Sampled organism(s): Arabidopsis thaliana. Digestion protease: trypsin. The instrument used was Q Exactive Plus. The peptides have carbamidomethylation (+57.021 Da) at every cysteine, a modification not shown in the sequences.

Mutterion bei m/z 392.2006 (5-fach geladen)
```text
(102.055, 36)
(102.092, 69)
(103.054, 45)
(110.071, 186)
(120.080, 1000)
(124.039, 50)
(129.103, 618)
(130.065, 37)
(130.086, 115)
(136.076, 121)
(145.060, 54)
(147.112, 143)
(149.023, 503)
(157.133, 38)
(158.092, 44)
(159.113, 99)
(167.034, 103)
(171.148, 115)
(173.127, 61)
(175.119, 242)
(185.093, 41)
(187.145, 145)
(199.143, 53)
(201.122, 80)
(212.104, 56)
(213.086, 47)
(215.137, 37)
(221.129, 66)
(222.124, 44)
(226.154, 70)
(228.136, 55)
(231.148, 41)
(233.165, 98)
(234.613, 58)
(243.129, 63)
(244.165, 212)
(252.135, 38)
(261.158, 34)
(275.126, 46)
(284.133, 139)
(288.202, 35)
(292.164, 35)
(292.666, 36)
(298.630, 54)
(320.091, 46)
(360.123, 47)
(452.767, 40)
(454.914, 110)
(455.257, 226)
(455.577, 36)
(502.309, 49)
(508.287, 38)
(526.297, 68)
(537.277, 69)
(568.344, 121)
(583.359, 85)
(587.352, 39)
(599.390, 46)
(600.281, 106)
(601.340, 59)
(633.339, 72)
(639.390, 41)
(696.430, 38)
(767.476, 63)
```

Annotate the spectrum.
| m/z | ion |
|---|---|
| 147.112 | y1 +K |
| 244.165 | y2 +P |
| 455.257 | y4 +PN |
| 228.136 | y4(2+) |
| 583.359 | y5 +K |
| 696.430 | y6 +L |
| 767.476 | y7 +A |
| 452.767 | y8(2+) +H |
| 502.309 | y9(2+) +V |
| 633.339 | y11(2+) +DM[+15.9949] |
| 454.914 | y12(3+) +P |
| 320.091 | b3 +DGM[+15.9949] |
| 129.103 | y1-18 |
| 130.086 | y1-17 |
| 226.154 | y2-18 |
| 601.340 | y11-64(2+) |
| 145.060 | a2 |
| 360.123 | internal PDM[+15.9949] |
| 110.071 | immonium H |
| 120.080 | immonium F |

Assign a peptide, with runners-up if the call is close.
DGM[+15.9949]KFPDM[+15.9949]VHALKPNPK, probability 99%

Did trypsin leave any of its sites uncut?
Yes; the enzyme missed 1, after K4.

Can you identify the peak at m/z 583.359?
m/z 583.359 is due to y5, that is, the last 5 residues (KPNPK), charge 1+.

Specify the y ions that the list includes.
y1, y2, y4, y5, y6, y7, y8, y9, y11 and y12.

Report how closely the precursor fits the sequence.
The mass error is +3.5 ppm, as the calculated m/z is 392.1992.